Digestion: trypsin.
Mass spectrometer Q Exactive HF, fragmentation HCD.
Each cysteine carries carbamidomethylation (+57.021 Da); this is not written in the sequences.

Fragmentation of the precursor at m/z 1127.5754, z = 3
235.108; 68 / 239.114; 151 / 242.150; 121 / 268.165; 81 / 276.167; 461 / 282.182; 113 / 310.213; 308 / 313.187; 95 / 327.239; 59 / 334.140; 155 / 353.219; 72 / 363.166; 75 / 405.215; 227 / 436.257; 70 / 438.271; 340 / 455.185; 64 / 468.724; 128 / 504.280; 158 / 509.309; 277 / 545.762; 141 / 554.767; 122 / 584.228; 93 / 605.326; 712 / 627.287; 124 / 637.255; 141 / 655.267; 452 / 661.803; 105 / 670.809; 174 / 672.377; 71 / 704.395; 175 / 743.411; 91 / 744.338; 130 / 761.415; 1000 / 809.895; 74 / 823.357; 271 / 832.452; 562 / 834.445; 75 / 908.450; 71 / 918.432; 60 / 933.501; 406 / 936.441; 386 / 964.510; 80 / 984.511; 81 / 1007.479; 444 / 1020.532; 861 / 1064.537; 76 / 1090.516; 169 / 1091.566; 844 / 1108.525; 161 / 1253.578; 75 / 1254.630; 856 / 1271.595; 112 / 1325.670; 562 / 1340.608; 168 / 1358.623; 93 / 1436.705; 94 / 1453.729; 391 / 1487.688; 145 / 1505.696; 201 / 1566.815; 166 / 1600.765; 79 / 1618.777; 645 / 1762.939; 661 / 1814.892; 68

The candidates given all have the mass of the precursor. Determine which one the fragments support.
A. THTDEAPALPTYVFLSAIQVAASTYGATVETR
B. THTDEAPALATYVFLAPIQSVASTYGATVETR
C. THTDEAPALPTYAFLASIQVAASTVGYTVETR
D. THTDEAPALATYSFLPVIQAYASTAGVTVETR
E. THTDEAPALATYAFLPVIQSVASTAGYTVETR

Best fit: D
Matched b and y ions by option: 16 for A, 17 for B, 13 for C, 30 for D and 17 for E.

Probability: 0.99
Labelled peaks: int SF at 235.108, b(2) at 239.114, int IQ at 242.150, y(2) at 276.167, int PAL at 282.182, int LPV at 310.213, int IQA at 313.187, int APAL at 353.219, int QAY at 363.166, int PVIQ at 438.271, b(4) at 455.185, b(9)++ at 468.724, y(4) at 504.280, int PVIQA at 509.309, b(11)-H2O++ at 545.762, b(11)++ at 554.767, b(5) at 584.228, y(5) at 605.326, b(6)-H2O at 637.255, b(6) at 655.267, b(13)-H2O++ at 670.809, y(6) at 704.395, y(7)-H2O at 743.411, b(14)-H2O++ at 744.338, y(7) at 761.415, b(15)++ at 809.895, b(8) at 823.357, y(8) at 832.452, a(9) at 908.450, b(9)-H2O at 918.432, y(9) at 933.501, b(9) at 936.441, b(10) at 1007.479, y(10) at 1020.532, b(11)-H2O at 1090.516, y(11) at 1091.566, b(11) at 1108.525, b(12)-H2O at 1253.578, y(12) at 1254.630, b(12) at 1271.595, y(13) at 1325.670, b(13)-H2O at 1340.608, b(13) at 1358.623, y(14)-NH3 at 1436.705, y(14) at 1453.729, b(14)-H2O at 1487.688, b(14) at 1505.696, y(15) at 1566.815, b(15)-H2O at 1600.765, b(15) at 1618.777, y(17) at 1762.939, b(17) at 1814.892